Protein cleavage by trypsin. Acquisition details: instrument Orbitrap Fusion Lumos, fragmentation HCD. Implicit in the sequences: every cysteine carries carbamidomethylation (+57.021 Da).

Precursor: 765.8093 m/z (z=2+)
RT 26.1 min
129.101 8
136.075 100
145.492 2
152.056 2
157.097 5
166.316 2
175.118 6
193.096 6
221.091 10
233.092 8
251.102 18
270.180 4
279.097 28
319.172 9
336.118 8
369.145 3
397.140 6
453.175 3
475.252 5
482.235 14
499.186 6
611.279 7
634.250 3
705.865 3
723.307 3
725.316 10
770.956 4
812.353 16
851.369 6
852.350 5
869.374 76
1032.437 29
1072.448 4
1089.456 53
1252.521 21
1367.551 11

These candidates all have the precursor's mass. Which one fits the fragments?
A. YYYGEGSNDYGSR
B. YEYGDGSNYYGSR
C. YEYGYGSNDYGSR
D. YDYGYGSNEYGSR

It's D: YDYGYGSNEYGSR. Number of matched b and y ions: 4 for A, 4 for B, 4 for C and 13 for D.

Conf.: 0.99
Fragment assignments: {"Imm-Y": 136.075, "y8": 869.374, "y10": 1089.456, "y9": 1032.437, "b2": 279.097, "y11": 1252.521, "a2": 251.102, "y7": 812.353, "y4": 482.235, "y12": 1367.551, "YG internal": 221.091, "y6": 725.316, "y3": 319.172, "DYG internal": 336.118, "y5": 611.279, "y8-H2O": 851.369, "YG-CO internal": 193.096, "b4": 499.186, "y1": 175.118, "y8-NH3": 852.350}